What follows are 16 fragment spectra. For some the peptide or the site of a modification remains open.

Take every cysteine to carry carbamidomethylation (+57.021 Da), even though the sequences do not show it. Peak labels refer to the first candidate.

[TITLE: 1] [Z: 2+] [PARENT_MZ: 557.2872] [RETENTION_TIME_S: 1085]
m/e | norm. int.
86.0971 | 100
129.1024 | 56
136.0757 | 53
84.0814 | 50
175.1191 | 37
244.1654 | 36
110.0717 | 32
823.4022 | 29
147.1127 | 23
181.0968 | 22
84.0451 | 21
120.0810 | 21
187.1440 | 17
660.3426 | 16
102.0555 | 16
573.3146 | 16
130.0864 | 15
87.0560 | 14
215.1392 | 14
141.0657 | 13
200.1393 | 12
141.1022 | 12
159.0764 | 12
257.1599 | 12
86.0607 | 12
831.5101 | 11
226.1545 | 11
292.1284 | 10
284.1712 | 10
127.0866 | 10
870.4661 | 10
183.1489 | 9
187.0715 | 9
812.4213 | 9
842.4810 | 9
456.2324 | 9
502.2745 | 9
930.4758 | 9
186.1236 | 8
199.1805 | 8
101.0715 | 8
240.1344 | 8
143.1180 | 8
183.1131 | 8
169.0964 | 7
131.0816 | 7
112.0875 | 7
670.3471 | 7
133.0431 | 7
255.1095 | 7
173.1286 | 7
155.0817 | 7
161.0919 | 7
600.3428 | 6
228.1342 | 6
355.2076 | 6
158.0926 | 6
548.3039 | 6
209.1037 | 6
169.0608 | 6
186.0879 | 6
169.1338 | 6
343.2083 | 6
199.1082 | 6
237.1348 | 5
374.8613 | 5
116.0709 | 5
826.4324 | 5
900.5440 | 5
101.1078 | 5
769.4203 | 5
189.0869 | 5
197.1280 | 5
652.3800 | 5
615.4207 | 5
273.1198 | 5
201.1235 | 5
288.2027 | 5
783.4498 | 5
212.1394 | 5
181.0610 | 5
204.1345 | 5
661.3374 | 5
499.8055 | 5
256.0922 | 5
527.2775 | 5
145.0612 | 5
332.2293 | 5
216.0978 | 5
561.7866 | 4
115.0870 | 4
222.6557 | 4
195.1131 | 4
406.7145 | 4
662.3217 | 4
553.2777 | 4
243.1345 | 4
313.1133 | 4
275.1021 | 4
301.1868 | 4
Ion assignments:
- 147.1127: y1 +K
- 284.1712: y2 +H
- 355.2076: y3 +A
- 502.2745: y4 +F
- 573.3146: y5 +A
- 783.4498: y7 +PI
- 187.0715: b2 +EG
- 129.1024: y1-H2O
- 130.0864: y1-NH3
- 169.0608: b2-H2O
- 256.0922: b3-H2O
- 313.1133: b4-H2O
- 102.0555: a1
- 159.0764: a2
- 84.0451: imm. E-H2O
- 84.0814: imm. K-NH3
- 86.0971: imm. L/I
- 101.1078: imm. K
- 110.0717: imm. H
- 120.0810: imm. F
Ranked matches:
1. EGSGPIAFAHK: 95%

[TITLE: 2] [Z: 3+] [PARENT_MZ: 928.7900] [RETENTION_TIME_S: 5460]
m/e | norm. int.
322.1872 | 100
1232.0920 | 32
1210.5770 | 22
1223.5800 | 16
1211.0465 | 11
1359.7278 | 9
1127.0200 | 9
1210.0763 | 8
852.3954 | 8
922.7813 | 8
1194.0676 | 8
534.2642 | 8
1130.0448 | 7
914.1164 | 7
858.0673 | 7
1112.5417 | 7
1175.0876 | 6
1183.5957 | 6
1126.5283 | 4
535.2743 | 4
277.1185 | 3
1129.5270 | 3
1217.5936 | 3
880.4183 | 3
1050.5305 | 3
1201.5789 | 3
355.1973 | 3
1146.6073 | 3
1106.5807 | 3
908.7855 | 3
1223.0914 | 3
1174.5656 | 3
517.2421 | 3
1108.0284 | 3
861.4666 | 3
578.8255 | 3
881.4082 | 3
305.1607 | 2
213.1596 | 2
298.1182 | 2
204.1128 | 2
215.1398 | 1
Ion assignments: no assignments
Ranked matches: unidentified

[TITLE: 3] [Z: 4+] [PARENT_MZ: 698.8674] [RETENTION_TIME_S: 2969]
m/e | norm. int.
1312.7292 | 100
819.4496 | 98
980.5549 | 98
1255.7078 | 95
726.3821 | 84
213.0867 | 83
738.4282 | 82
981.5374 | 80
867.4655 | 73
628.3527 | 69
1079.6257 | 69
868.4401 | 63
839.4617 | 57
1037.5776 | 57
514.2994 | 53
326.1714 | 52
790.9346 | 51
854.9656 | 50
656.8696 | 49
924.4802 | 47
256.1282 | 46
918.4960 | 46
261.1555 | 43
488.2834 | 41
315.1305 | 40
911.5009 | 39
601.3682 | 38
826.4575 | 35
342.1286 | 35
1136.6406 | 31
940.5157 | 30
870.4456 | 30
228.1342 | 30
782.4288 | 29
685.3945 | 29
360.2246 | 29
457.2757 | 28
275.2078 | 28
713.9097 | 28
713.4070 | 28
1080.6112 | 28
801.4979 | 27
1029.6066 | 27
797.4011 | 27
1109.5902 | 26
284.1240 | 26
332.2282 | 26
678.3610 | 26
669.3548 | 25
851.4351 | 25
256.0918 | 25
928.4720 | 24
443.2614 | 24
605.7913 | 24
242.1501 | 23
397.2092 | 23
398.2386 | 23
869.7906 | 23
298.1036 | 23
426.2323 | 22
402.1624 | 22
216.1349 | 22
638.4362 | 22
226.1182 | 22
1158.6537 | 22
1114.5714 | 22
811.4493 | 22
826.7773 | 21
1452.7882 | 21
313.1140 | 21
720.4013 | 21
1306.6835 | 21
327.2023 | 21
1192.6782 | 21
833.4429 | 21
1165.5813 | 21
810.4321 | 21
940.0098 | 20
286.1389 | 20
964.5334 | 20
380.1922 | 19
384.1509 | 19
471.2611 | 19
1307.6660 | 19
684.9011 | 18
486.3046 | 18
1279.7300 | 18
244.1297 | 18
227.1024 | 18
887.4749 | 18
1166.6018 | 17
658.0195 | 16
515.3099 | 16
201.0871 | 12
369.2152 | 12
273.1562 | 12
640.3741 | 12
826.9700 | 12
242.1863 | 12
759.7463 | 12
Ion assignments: no assignments
Ranked matches: none found

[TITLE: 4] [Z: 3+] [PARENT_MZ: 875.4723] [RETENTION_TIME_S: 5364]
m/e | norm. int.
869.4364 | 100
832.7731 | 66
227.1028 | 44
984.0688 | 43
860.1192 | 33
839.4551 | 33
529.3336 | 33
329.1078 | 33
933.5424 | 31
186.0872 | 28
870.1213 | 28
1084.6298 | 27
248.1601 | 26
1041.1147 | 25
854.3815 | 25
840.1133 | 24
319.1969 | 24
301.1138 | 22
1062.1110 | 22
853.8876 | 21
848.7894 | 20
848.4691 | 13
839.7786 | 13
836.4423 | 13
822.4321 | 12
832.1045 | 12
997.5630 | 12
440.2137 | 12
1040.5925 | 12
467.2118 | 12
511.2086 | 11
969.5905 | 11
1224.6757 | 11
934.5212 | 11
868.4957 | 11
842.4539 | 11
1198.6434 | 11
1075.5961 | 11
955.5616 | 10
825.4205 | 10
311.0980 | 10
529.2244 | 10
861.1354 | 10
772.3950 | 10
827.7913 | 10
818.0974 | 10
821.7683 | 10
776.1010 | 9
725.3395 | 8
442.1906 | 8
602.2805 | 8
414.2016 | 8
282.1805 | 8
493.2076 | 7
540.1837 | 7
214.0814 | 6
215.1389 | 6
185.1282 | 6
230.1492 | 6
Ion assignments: no assignments
Ranked matches: not identified

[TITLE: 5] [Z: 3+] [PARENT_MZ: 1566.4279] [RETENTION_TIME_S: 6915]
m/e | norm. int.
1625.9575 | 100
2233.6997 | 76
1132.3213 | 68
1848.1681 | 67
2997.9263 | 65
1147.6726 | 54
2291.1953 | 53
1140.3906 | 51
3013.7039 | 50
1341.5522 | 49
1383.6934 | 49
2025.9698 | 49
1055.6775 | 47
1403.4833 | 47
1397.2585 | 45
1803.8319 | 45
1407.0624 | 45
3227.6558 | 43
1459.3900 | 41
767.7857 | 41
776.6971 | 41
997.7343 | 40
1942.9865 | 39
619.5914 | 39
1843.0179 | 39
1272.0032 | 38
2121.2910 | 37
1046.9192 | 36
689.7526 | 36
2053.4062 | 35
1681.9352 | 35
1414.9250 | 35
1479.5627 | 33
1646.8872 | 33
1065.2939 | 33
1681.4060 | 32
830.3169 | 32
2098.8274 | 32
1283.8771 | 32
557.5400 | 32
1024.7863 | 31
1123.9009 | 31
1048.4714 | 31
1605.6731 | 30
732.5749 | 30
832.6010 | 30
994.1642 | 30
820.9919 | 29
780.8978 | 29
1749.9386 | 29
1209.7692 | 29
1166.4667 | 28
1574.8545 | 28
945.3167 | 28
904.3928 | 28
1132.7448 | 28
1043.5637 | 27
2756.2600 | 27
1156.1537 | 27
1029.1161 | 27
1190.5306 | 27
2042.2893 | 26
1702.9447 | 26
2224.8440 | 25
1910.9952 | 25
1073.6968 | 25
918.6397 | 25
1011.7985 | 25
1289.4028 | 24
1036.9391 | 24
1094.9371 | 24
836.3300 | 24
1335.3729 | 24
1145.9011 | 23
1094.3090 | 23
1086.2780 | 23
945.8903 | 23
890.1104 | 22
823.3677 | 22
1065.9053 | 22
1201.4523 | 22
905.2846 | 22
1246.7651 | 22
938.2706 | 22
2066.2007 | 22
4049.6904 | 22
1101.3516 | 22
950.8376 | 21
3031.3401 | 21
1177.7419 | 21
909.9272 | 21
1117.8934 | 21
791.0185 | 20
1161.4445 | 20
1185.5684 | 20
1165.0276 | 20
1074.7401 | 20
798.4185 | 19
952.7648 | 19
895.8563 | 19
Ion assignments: no assignments
Ranked matches: no peptide assigned

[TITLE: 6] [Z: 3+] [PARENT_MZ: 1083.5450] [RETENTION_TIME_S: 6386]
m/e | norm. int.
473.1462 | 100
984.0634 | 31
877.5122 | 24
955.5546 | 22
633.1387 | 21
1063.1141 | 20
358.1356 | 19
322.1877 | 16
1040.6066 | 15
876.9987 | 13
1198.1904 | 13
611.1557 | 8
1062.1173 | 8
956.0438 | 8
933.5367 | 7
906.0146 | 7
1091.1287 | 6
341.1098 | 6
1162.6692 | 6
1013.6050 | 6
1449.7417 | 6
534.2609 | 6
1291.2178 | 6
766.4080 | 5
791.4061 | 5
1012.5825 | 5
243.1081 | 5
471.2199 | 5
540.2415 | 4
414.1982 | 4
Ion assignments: no assignments
Ranked matches: no reliable match

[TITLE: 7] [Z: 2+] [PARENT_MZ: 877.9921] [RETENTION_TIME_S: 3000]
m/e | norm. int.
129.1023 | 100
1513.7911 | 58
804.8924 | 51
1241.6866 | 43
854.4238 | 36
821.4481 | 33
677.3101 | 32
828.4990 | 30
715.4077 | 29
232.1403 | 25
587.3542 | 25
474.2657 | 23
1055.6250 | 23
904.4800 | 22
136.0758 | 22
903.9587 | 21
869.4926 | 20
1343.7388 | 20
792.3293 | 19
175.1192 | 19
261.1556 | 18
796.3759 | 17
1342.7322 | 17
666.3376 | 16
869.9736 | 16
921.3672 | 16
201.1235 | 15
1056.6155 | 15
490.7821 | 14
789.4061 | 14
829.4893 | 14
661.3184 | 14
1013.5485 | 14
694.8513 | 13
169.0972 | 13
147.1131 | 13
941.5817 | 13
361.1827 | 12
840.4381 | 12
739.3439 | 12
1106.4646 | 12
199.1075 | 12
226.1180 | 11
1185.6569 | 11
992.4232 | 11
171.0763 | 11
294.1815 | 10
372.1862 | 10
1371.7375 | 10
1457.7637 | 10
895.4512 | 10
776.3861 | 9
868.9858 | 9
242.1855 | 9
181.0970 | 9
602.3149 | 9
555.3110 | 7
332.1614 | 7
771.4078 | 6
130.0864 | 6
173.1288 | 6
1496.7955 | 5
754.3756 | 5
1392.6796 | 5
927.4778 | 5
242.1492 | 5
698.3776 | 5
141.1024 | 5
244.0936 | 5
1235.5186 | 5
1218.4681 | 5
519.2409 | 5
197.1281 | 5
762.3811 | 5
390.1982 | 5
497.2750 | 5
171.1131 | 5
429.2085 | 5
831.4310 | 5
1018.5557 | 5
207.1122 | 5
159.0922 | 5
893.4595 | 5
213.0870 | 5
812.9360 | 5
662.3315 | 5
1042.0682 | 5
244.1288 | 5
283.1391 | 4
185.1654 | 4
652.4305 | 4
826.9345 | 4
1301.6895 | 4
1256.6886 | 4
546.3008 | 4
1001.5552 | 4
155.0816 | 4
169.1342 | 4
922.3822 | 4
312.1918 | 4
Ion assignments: no assignments
Ranked matches: unassigned

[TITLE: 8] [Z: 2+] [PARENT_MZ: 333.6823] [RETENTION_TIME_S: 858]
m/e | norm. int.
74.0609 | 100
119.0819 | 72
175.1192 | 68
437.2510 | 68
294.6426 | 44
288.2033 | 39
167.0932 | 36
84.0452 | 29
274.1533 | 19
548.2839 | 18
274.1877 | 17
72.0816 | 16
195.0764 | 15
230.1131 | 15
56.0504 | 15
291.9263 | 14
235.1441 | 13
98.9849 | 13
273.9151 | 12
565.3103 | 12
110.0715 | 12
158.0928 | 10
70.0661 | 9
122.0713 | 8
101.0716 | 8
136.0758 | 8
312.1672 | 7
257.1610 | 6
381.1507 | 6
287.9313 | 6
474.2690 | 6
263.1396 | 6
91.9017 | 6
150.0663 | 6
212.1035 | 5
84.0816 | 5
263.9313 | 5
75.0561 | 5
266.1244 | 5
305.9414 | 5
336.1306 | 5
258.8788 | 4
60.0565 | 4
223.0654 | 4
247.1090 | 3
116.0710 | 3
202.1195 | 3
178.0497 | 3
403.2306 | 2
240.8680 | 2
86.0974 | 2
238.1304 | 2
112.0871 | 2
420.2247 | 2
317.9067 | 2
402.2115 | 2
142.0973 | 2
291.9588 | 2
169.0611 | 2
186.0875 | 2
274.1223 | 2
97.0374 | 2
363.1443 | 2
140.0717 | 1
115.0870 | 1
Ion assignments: no assignments
Ranked matches: not identified

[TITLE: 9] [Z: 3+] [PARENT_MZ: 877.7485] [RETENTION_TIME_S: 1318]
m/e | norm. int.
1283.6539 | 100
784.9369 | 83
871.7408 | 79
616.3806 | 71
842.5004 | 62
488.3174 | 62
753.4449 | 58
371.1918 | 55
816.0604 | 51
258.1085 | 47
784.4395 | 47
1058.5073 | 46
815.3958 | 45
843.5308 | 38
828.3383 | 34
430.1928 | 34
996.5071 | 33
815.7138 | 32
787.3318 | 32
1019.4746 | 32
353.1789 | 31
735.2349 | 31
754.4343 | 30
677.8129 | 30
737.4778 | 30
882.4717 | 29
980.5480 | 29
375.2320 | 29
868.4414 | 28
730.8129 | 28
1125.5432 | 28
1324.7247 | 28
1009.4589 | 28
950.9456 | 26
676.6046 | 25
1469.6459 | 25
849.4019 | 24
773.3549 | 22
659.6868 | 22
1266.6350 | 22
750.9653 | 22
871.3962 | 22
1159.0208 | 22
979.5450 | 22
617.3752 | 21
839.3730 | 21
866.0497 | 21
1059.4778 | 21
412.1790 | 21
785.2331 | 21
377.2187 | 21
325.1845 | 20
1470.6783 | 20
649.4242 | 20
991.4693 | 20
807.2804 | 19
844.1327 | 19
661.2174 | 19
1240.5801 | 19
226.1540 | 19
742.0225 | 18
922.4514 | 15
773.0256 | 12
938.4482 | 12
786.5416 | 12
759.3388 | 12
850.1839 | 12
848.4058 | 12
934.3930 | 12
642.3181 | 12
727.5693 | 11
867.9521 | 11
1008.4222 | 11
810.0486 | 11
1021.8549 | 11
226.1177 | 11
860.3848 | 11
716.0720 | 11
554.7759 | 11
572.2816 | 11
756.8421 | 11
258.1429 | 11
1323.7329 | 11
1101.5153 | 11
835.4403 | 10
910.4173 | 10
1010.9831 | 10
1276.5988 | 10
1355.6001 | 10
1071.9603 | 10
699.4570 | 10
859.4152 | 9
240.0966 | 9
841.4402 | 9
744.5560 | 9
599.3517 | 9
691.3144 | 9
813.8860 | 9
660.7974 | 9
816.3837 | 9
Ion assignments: no assignments
Ranked matches: not identified

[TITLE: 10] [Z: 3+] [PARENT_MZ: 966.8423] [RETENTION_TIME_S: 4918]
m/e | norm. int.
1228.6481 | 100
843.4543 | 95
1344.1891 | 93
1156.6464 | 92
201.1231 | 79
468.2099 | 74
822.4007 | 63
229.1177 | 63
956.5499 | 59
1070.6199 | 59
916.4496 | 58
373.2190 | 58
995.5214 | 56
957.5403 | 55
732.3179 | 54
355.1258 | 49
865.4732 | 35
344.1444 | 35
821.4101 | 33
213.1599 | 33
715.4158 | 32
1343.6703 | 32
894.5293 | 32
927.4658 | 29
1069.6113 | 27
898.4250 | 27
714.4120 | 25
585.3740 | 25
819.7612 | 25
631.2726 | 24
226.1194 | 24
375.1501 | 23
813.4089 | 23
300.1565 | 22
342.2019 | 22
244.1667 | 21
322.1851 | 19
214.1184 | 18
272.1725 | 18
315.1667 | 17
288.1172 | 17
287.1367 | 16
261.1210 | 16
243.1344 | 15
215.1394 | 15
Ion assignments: no assignments
Ranked matches: unknown

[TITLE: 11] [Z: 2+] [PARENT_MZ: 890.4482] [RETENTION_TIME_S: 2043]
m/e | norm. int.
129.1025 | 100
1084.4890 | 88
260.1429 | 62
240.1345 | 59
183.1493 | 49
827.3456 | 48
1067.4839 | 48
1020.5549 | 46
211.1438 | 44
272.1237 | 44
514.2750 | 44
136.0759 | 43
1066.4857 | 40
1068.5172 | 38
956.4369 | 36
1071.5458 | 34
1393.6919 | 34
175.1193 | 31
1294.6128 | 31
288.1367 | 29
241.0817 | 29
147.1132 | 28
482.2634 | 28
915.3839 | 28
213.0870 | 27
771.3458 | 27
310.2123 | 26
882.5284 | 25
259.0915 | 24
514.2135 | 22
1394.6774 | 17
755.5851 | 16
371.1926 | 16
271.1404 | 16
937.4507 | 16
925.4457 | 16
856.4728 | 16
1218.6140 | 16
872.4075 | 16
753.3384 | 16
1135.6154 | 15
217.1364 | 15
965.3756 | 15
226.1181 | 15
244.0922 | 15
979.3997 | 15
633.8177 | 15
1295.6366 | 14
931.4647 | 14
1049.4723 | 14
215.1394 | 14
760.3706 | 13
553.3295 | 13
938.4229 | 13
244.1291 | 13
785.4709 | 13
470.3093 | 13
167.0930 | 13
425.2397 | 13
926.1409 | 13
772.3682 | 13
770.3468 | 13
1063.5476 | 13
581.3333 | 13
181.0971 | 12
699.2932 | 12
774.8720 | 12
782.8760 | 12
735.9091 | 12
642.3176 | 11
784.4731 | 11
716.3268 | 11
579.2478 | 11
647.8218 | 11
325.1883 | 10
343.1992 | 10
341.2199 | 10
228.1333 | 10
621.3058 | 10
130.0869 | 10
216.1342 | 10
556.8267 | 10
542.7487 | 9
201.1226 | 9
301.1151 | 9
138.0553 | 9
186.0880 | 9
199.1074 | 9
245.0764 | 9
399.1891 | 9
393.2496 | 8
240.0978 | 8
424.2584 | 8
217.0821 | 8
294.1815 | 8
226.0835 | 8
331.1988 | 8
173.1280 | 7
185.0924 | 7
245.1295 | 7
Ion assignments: no assignments
Ranked matches: not identified

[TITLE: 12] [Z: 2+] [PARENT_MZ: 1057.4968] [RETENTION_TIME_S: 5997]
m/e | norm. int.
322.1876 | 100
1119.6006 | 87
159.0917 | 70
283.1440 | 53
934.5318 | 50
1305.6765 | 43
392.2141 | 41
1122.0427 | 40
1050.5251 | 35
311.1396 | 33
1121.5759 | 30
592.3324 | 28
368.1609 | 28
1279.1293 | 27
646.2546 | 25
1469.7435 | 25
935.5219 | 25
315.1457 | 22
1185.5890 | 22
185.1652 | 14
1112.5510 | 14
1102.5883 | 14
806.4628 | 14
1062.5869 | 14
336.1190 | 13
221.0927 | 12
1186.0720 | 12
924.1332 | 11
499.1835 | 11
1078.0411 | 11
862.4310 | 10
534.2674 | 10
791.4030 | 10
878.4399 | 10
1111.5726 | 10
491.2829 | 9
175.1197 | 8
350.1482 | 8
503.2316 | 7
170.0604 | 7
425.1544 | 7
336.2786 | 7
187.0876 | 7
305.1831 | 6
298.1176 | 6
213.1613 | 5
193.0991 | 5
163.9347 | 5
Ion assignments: no assignments
Ranked matches: not identified

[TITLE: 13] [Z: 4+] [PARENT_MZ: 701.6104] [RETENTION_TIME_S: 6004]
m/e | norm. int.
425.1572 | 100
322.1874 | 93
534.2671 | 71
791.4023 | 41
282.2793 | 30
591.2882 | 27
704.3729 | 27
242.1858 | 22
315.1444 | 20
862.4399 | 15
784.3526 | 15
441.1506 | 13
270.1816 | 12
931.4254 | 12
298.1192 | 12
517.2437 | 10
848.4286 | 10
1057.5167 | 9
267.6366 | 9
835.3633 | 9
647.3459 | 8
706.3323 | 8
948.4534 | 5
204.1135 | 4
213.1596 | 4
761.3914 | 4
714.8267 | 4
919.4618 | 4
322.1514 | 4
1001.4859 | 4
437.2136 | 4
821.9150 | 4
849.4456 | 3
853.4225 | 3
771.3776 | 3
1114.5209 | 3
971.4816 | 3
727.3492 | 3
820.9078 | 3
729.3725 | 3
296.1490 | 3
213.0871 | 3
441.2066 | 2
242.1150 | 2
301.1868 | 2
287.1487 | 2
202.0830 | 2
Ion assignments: no assignments
Ranked matches: no confident match

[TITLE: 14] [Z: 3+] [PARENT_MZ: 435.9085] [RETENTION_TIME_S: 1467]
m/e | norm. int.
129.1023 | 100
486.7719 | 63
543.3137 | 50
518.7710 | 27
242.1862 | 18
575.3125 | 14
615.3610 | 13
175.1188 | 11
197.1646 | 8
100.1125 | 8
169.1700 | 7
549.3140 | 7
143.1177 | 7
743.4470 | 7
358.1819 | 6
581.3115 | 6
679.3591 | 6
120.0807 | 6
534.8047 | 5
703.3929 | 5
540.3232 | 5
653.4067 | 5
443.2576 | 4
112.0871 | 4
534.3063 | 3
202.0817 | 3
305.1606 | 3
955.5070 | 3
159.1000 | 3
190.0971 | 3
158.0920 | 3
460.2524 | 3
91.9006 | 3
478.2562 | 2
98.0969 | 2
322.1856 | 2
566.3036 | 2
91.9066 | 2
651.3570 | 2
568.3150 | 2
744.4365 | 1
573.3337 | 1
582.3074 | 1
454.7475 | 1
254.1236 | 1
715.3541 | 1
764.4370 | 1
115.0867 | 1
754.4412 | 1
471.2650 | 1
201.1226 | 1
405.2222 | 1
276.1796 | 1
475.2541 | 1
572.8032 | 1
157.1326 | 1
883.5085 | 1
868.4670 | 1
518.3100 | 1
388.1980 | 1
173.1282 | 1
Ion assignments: no assignments
Ranked matches: unidentified

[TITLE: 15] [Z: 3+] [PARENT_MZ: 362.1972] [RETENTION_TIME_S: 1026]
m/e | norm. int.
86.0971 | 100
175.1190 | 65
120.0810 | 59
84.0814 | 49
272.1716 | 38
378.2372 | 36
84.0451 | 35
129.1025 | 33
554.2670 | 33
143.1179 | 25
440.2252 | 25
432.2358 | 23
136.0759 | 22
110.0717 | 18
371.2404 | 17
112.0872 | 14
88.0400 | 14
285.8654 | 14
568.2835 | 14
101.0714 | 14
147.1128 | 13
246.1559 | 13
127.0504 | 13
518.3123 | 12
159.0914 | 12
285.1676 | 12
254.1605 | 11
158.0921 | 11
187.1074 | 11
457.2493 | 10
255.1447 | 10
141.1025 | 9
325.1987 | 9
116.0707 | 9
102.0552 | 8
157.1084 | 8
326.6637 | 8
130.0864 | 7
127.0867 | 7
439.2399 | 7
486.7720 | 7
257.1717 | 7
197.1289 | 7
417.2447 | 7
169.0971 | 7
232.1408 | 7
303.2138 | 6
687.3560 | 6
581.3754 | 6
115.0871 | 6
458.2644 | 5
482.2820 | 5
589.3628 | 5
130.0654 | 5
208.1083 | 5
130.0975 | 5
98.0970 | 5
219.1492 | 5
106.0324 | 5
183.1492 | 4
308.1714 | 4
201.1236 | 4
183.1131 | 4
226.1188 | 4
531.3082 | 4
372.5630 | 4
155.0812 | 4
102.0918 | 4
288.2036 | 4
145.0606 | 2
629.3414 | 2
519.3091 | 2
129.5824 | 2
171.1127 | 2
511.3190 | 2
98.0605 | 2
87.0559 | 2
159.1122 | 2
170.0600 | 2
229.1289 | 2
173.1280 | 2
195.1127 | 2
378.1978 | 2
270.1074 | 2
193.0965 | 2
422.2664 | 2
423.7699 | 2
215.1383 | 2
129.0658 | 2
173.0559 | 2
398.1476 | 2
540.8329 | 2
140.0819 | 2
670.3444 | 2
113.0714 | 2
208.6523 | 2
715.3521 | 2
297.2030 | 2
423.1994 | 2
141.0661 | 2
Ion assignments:
- 175.1190: y1 +R
- 246.1559: y2 +A
- 432.2358: y3 +W
- 531.3082: y4 +V
- 285.1676: b3 +RGA
- 439.2399: b5 +PG
- 554.2670: b6 +D
- 157.1084: y1-H2O
- 158.0921: y1-NH3
- 229.1289: y2-NH3
- 208.1083: y3-NH3++
- 257.1717: a3
- 88.0400: imm. D
- 112.0872: imm. R-NH3
- 159.0914: imm. W
Ranked matches:
1. RGAPGDVWAR: 70%

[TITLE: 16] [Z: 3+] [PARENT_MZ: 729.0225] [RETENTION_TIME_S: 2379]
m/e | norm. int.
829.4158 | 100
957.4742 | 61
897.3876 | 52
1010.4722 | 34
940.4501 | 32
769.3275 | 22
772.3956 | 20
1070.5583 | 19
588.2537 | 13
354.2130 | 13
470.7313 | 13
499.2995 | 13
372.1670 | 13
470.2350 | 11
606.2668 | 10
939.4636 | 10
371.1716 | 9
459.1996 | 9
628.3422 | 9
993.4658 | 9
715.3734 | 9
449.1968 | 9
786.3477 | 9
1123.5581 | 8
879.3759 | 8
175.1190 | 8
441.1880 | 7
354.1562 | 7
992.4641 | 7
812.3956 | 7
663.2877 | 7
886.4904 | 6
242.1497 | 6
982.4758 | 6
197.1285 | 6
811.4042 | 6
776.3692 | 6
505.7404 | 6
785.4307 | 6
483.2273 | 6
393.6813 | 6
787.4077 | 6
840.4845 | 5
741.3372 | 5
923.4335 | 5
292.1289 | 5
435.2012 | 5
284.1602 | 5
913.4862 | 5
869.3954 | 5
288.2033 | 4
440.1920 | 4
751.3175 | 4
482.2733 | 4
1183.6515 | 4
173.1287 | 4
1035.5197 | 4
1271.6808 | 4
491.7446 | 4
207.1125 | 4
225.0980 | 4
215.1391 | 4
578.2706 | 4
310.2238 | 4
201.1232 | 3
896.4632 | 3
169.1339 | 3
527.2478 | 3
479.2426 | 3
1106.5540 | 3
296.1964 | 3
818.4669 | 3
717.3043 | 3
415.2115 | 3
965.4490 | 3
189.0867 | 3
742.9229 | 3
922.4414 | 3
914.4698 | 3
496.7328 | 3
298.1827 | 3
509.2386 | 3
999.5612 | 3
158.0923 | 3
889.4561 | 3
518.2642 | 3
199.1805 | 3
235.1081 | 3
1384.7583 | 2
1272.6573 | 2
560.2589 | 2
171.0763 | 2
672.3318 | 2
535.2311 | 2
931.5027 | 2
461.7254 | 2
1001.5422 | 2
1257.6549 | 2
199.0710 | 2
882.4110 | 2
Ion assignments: no assignments
Ranked matches: unknown

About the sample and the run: The sample originates from Homo sapiens. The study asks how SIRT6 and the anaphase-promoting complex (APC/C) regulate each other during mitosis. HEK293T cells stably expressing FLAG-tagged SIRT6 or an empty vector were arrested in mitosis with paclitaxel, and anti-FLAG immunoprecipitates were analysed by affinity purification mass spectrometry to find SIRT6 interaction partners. Paclitaxel-arrested 293T cells lysed, anti-FLAG immunoprecipitation, SDS-PAGE, in-gel tryptic digestion; nano-LC C18 120 min gradient, Q Exactive HF-X DDA, ion trap CID MS/MS; Sequest HT/Proteome Discoverer and SAINT scoring. Recorded for this sample: strain: HEK293T; material: cells; treatment: paclitaxel (mitotic arrest); time: mitosis; medium: DMEM with 10% fetal bovine serum; extract: anti-FLAG immunoprecipitation, in-gel digest. The proteins underwent trypsin digestion. Peptides were fragmented with HCD.